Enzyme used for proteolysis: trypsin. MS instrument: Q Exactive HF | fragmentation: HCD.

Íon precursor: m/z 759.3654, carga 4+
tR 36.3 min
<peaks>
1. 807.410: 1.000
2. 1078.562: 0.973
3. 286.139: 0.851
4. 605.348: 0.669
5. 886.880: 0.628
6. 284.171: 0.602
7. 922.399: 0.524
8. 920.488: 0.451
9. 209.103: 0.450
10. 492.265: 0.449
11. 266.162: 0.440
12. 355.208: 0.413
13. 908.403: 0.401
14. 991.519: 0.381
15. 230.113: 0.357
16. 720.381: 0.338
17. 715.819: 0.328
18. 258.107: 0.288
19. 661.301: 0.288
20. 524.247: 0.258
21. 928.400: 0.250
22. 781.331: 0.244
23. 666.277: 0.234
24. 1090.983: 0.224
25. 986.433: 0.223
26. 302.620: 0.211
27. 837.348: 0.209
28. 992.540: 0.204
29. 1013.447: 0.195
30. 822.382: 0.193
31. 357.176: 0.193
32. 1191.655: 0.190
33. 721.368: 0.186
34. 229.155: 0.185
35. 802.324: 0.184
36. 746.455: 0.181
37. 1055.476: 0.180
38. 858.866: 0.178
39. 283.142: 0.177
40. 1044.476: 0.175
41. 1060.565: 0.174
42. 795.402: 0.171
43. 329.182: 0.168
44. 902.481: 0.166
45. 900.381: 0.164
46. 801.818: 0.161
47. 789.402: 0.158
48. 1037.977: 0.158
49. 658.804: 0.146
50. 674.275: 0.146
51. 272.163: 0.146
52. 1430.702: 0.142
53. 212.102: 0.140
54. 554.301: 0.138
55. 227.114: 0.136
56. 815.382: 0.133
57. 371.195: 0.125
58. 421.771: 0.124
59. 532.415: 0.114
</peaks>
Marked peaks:
y2: 284.171
y3: 355.208
y4: 492.265
y5: 605.348
y6: 720.381
y7: 807.410
y8: 920.488
y9: 991.519
y10: 1078.562
y11: 1191.655
y18^2+: 986.433
b3: 286.139
b4: 357.176
b14^2+: 715.819
b15^2+: 781.331
b17^2+: 886.880
b18^2+: 922.399
y2-H2O: 266.162
y7-H2O: 789.402
y8-H2O: 902.481
y10-H2O: 1060.565
y17-NH3^2+: 928.400
b20-H2O^2+: 1013.447
a4: 329.182
internal-AH: 209.103
internal-PN: 212.102
internal-ADA: 258.107
internal-PNA: 283.142
Ranking:
1. VADALTNAVAHVDDMPNALSALSDLHAHK with a calcium ion in place of two protons (+37.947 Da); the site is not settled (0.90)
Observed mass: 3033.432 Da